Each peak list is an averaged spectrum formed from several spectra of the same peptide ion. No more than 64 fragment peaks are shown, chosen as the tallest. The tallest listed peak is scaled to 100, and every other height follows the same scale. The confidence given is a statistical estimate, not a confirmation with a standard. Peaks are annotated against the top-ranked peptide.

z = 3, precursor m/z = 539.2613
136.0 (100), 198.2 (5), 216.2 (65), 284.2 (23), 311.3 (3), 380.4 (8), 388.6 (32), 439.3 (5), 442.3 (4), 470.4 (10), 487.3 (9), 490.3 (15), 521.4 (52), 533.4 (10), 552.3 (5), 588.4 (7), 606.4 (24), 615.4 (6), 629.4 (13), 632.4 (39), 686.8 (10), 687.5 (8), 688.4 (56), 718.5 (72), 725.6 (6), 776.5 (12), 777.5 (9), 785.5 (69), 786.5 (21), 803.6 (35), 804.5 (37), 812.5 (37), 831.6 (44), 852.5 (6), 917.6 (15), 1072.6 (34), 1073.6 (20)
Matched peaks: 136.0 [immonium Y] | 216.2 [a2] | 521.4 [y4] | 533.4 [precursor-H2O 3+] | 629.4 [a5] | 686.8 [b10 2+ or y10 2+] | 804.5 [b6] | 812.5 [y6] | 1072.6 [y8] | 1073.6 [y8 M+1]
Peptide call: GWYHLFYQYNPK, probability 0.90
PTMs: none | Monoisotopic mass: 1614.7619 Da | Share of listed intensity explained: 41% | Order not fixed by the main ion series: G1-H4, L5-F6, Y7-Q8, Y9-K12

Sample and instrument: The sample originates from Zea mays. Fragmentation was done with HCD. Expect fragment mass errors of up to 0.5 m/z.